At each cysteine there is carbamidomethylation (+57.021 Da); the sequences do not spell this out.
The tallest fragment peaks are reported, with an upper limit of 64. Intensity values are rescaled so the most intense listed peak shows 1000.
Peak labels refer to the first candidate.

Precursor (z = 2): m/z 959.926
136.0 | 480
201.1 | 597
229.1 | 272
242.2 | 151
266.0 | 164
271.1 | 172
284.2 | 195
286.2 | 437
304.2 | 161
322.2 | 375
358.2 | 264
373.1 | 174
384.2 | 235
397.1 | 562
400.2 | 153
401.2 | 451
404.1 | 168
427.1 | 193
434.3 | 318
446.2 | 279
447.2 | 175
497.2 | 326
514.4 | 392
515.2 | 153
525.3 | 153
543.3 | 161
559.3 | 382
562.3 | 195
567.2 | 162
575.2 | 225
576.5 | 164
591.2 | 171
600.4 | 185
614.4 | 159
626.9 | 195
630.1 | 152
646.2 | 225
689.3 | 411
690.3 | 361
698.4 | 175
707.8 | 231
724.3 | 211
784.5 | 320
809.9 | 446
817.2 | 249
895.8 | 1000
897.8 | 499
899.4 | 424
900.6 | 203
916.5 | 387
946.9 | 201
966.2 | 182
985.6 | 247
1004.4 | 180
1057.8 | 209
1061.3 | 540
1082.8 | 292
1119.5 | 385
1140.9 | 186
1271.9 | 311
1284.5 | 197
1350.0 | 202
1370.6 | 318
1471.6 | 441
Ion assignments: 434.3 [y3 +WTK] | 689.3 [y6 +PTG] | 1004.4 [y9 +NSN] | 1119.5 [y10 +D] | 229.1 [b2 +DL] | 286.2 [b3 +G] | 575.2 [y5-NH3] | 201.1 [a2] | 136.0 [imm. Y]
Rank 1: DLGYTSYDNSNPTGWTK
Conf.: 90%
Also possible: none
Modified residues: none; Calculated monoisotopic mass: 1917.8381 Da; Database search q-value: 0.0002; Taxon: Trichodesmium erythraeum; Observed mass: 1917.837 Da; Order taken from the database: D1-L2, Y4-Y7, N9-N11, P12-G14, W15-K17

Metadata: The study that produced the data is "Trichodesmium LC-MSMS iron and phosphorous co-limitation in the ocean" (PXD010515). Species sampled: Trichodesmium erythraeum IMS101. Digestion enzyme: trypsin. Acquired on Orbitrap Fusion. Fragment m/z values are accurate only to about 0.5.